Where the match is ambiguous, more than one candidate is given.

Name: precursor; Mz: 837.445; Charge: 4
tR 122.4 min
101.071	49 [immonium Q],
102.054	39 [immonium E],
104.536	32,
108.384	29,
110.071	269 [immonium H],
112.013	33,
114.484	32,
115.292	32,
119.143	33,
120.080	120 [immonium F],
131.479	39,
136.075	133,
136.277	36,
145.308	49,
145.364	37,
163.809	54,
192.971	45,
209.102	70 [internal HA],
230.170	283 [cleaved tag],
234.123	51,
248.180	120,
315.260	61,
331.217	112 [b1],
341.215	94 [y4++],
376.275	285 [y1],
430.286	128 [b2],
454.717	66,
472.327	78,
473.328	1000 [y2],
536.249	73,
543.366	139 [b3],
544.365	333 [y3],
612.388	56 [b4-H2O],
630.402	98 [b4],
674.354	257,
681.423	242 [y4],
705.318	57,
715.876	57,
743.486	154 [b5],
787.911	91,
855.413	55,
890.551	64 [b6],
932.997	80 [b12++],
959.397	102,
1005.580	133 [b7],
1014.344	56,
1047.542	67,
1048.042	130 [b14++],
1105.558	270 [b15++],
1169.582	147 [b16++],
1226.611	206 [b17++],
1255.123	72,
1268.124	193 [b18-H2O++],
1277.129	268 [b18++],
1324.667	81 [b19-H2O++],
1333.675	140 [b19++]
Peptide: (+229.16)-TVLSLFDEEEDK(+229.16)TEDQNTIHAPK(+229.16)
Confidence: firm
Calculated mass: 3345.7549 Da
Matched intensity: 74%
Bonds covered: 17 of 22
From protein: FAM21/CAPZIP domain-containing protein (LOC101096765, A0ABI7WTT3)
Location: 790-812
Observed mass: 3345.751 Da

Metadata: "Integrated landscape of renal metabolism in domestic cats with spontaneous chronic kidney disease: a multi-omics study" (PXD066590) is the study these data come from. The sample under study is from Felis catus. Experimental condition: material: kidney cortex. Proteins were subjected to digestion with trypsin. For these measurements the instrument was Orbitrap Fusion Lumos.